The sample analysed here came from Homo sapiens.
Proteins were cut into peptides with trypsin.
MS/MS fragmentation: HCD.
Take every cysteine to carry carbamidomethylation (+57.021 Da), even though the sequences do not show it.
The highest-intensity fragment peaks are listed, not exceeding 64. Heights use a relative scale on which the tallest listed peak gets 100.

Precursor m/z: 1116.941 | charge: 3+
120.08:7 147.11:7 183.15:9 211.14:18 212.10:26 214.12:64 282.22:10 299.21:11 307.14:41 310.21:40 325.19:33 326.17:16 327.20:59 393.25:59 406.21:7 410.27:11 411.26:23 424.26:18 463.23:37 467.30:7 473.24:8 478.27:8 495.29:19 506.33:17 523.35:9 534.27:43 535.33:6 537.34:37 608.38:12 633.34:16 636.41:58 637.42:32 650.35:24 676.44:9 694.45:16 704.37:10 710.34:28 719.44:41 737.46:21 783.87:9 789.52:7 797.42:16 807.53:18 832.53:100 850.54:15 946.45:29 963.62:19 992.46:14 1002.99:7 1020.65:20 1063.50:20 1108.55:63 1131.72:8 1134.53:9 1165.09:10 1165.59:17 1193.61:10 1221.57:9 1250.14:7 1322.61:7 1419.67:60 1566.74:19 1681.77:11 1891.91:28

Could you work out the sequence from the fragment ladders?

For the precursor at m/z 1116.941 in charge state 3+, the neutral mass is 3347.801 Da.

We read the y series from the C-terminus, starting from water plus a proton (19.018):
y1 147.11: +128.09 = K
y2 307.14: +160.03 = C(+57.02)
y3 406.21: +99.07 = V
y4 463.23: +57.02 = G
y5 534.27: +71.04 = A
y6 633.34: +99.07 = V
y7 704.37: +71.03 = A
y9 992.46: +288.09 = a gap that could be C(+57.02) + Q
y10 1063.50: +71.04 = A
y11 1134.53: +71.03 = A
y12 1221.57: +87.04 = S
y13 1322.61: +101.04 = T
y14 1419.67: +97.06 = P
y15 1566.74: +147.07 = F
y16 1681.77: +115.03 = D
y18 1891.91: +210.14 = a gap that could be L/I + P
From the final y ion to the whole peptide (MH+): 1456.90 = an unresolved gap

b series read N-terminus first; origin at a proton (1.007):
b2 214.12: +213.11 = a gap that could be G + R, or N + V
b3 327.20: +113.08 = L/I
b4 424.26: +97.06 = P
b5 537.34: +113.08 = L/I
b6 636.41: +99.07 = V
b7 737.46: +101.05 = T
b8 850.54: +113.08 = L/I
b9 963.62: +113.08 = L/I
b10 1020.65: +57.03 = G

Given the precursor mass, the b ion at 1020.65 and the y ion at 1891.91 break bonds that are 437.26 apart: an unresolved gap

From these steps alone: [213.11 Da]LPLVTLLG[437.26 Da][210.14 Da]DFPTSAA[288.09 Da]AVAGVCK. L = Leu or Ile.

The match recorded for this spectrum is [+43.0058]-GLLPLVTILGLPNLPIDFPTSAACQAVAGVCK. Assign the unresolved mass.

- [+43.0058]-GL: calculated 213.111, observed 213.11
- LPNL: calculated 437.264, observed 437.26
- PI: calculated 210.137, observed 210.14
- C[+57.0215]Q: calculated 288.089, observed 288.09
Total: 3347.799 Da calculated, 3347.801 Da from the precursor.

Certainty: 99%
Peak labels:
immonium F 120.08
y1 147.11
int(LP-CO) 183.15
int(LP) 211.14
int(PN) 212.10
b2 214.12
a3 299.21
y2 307.14
int(PLV) 310.21
int(LPN) 325.19
int(PID) 326.17
b3 327.20
y3 406.21
int(PLVT) 411.26
b4 424.26
y4 463.23
int(PIDF) 473.24
y5 534.27
b5 537.34
y6 633.34
b6 636.41
int(PNLPID) 650.35
y7 704.37
y14²⁺ 710.34
b7-H2O 719.44
b7 737.46
y15²⁺ 783.87
b8-H2O 832.53
b8 850.54
y18²⁺ 946.45
b9 963.62
y9 992.46
y19²⁺ 1002.99
b10 1020.65
y10 1063.50
y21²⁺ 1108.55
y11 1134.53
y22²⁺ 1165.09
y22²⁺ M+1 1165.59
y23²⁺ 1193.61
y12 1221.57
y24²⁺ 1250.14
y13 1322.61
y14 1419.67
y15 1566.74
y16 1681.77
y18 1891.91